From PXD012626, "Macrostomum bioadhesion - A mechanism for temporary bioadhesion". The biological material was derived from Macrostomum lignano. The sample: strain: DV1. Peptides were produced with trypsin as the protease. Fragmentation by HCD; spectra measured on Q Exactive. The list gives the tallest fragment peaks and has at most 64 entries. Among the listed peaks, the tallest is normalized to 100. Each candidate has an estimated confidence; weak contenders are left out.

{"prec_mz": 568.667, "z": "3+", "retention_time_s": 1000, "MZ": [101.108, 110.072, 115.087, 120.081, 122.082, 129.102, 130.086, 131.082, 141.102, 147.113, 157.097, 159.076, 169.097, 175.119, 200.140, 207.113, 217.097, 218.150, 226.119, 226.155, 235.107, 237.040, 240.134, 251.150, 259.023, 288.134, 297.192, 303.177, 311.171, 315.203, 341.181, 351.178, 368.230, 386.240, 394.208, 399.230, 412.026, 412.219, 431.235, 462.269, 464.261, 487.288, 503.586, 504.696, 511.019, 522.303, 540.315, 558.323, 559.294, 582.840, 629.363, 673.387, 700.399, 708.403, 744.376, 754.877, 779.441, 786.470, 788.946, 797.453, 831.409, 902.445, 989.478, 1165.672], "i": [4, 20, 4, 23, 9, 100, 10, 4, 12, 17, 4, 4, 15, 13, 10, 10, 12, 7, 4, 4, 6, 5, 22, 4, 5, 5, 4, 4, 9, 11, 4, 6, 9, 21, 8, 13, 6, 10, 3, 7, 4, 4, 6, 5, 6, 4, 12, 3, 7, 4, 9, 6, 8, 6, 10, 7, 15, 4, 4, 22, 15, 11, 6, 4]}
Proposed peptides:
- KPAAATPAAKPAAATPAAK (firm, 99%)
Modified residues: none
Monoisotopic mass: 1702.9730 Da
Matched intensity: 53%
Bond coverage: 14 of 18
Source protein: RRM domain-containing protein (BOX15_Mlig016750g3, A0A267E087)
Species: Macrostomum lignano
Residues whose order the peaks leave open: K1-P2, A5-T6, P7-A8, P16-A17
Identified fragments: 129.102 is y1-H2O; 797.453 is y9; 240.134 is int. PAA; 386.240 is y4; 147.113 is y1; 779.441 is b9; 399.230 is y9²⁺; 540.315 is b6; 200.140 is y2-H2O; 130.086 is y1-NH3; 412.219 is int. PAAAT; 311.171 is int. PAAA; 629.363 is y7; 368.230 is b4; 700.399 is y8; 218.150 is y2; 708.403 is b8; 341.181 is int. AATP; 226.155 is b2; 522.303 is b6-H2O; 297.192 is b3; 487.288 is y5; 101.108 is a1; 582.840 is y13²⁺; 558.323 is y6